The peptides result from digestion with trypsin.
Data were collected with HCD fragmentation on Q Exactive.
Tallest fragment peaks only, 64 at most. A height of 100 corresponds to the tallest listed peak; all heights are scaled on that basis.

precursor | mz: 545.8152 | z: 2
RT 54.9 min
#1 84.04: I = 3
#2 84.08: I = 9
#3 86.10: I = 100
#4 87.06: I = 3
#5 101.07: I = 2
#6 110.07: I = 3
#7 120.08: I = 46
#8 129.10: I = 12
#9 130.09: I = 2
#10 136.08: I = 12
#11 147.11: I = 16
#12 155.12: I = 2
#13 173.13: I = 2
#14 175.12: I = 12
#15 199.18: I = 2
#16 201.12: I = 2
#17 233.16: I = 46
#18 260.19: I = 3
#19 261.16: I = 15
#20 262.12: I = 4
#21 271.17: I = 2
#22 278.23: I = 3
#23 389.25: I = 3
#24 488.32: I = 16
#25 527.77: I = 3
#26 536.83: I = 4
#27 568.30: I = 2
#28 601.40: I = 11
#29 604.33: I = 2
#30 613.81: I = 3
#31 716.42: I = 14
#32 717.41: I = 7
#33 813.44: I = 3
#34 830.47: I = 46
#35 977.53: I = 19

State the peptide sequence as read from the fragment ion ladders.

The precursor's neutral mass is 1089.616 Da, given m/z 545.8152 and charge 2+.

y series, read from the C-terminus, beginning at water plus a proton (19.018):
y1 175.12: +156.10 = R
y3 389.25: +214.13 = possibly L/I + T
y4 488.32: +99.07 = V
y5 601.40: +113.08 = L/I
y6 716.42: +115.02 = D
y7 830.47: +114.05 = N
y8 977.53: +147.06 = F
MH+ minus the last y ion: 113.09 = L/I

So far the sequence reads LFNDLV[214.13 Da]R, with masses in place of the unread parts. L is written for L/I.

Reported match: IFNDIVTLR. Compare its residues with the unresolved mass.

- TL: calculated 214.132, observed 214.13
The whole peptide comes to 1089.618 Da, against 1089.616 measured.

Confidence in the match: firm, 99%
Peak labels:
immonium L/I 86.10
immonium N 87.06
immonium F 120.08
VT-CO internal 173.13
y1 175.12
VT internal 201.12
a2 233.16
b2 261.16
FN internal 262.12
y2-NH3 271.17
y3 389.25
y4 488.32
y5 601.40
y6 716.42
y7-NH3 813.44
y7 830.47
y8 977.53